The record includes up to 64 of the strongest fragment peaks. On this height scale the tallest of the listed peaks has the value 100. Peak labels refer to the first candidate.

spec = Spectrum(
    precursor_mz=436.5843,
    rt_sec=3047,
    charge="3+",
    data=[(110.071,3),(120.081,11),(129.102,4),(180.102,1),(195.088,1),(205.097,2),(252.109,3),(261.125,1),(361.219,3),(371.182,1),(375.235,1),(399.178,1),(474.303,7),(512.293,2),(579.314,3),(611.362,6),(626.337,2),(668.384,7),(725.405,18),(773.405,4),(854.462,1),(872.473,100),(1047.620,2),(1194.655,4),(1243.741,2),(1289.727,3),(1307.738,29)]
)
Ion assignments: b2 (261.125) | y5 (579.314) | y9 (1047.620) | y10 (1194.655) | p (1307.738)
Matches:
1. IM(+15.99)LKLNPYAKT - 0.90
Calculated mass: 1306.7319 Da
Mass error: -0.6 ppm
Bonds covered: 3 of 10
Precursor neutral mass: 1306.731 Da

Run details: The sample comes from Homo sapiens. The sample: run type: fraction series; strain: SK-N-MC expressing HLA-A*02:01; material: cells; health: Ewing sarcoma; treatment: untreated; extract: HLA class I peptides (bb7.2 immunoprecipitation); fraction: 1. The peptides were analyzed without enzymatic digestion. MS instrument: Orbitrap Fusion.